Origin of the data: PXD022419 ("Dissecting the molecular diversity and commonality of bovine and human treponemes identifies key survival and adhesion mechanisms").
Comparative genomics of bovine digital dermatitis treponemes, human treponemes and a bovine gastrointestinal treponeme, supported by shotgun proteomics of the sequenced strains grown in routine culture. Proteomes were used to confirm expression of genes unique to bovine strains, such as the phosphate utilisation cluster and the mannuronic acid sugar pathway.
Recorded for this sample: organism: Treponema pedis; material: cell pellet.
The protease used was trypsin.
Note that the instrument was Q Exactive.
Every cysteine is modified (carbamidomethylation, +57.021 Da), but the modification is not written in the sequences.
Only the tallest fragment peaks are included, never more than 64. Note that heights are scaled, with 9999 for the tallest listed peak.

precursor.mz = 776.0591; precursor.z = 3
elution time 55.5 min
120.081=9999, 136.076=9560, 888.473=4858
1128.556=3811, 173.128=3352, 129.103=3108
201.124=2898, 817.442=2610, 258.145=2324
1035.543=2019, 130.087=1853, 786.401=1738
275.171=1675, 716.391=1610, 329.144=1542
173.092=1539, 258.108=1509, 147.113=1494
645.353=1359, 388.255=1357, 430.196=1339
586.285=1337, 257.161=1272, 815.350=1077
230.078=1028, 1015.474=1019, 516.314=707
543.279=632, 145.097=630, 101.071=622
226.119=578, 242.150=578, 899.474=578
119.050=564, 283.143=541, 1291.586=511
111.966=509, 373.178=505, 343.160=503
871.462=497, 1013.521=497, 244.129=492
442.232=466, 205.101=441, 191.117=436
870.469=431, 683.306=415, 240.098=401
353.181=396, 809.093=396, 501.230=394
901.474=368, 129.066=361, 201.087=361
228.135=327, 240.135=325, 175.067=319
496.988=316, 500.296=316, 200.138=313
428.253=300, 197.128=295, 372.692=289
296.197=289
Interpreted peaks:
Q immonium	101.071
F immonium	120.081
y1-H2O	129.103
y1-NH3	130.087
Y immonium	136.076
internal AT-CO	145.097
y1	147.113
internal AT	173.092
a2	173.128
internal IN-CO	200.138
internal AE	201.087
b2	201.124
internal IN	228.135
internal ND	230.078
internal EQ-H2O	240.098
internal QI	242.150
internal DK	244.129
y2-H2O	257.161
internal EQ	258.108
y2-NH3	258.145
y2	275.171
b3-H2O	296.197
internal AEQ	329.144
internal IND	343.160
y3	388.255
b4	428.253
internal SIND	430.196
internal AEQI	442.232
y4	516.314
b5	543.279
y5	645.353
y6	716.391
b7	786.401
y7	817.442
y8-H2O	870.469
y8-NH3	871.462
y8	888.473
b8	899.474
b9	1013.521
y9	1035.543
b10	1128.556
Top hit: LSINDKDINDYFATAEQIQK (confident, 99%)
Modified residues: none
Elemental formula: C102H160N26O36
Matched intensity: 86%
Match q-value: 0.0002
Protein: Small ribosomal subunit protein uS9 (rpsI, S5ZXS7)
Protein positions: 27-46
Precursor neutral mass: 2325.155 Da
Residues whose order the peaks leave open: L1-S2, I3-N4, K6-D7